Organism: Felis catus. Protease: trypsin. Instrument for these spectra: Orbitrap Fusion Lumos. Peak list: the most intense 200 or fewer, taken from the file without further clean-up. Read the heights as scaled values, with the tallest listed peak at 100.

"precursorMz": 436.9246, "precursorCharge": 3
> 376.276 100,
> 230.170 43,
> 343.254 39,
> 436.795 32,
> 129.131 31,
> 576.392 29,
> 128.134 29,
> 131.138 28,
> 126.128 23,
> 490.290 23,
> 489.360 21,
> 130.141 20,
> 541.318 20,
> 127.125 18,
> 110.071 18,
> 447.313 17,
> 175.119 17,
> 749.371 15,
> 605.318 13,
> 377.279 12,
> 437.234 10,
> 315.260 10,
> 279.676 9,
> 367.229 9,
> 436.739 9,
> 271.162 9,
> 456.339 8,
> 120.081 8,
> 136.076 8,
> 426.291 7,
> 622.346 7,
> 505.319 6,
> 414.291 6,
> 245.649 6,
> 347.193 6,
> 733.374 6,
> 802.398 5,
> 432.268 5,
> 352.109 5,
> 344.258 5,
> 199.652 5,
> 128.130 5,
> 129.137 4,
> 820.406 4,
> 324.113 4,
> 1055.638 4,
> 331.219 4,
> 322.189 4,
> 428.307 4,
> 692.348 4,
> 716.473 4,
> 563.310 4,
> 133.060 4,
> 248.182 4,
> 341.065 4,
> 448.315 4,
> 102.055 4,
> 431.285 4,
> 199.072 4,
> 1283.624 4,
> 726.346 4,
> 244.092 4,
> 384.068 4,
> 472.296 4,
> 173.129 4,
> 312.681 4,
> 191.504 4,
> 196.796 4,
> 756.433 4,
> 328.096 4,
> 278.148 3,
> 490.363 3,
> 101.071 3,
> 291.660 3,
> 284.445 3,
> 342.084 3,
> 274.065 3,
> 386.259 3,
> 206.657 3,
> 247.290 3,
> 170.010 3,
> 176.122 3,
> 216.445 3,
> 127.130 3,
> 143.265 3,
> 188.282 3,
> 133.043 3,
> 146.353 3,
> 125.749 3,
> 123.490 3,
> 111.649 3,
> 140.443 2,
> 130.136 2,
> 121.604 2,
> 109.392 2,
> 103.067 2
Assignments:
376.276 → y1+
489.360 → y2+
576.392 → y3+
343.254 → b1+
490.290 → b2+
605.318 → b3+
733.374 → b4+
820.406 → b5+
426.291 → b2-CH4SO+
541.318 → b3-CH4SO+
802.398 → b5-H2O+
315.260 → a1+
101.071 → imm Q
230.170 → intact tag
126.128 → reporter
127.125 → reporter
127.130 → reporter
128.130 → reporter
128.134 → reporter
129.131 → reporter
129.137 → reporter
130.136 → reporter
130.141 → reporter
131.138 → reporter
344.258 → b1+ 13C
377.279 → y1+ 13C
490.363 → y2+ 13C
Proposed peptide: [+229.1629]-LM[+15.9949]DQSLK[+229.1629] (near certain)
Formula: C51[13C]8H103N11[15N]2O17S; From protein: Tropomyosin 3 (TPM3, A0ABI7ZJ59); Species: Felis catus; Measured neutral mass: 1307.752 Da; Stretches of unproven order: none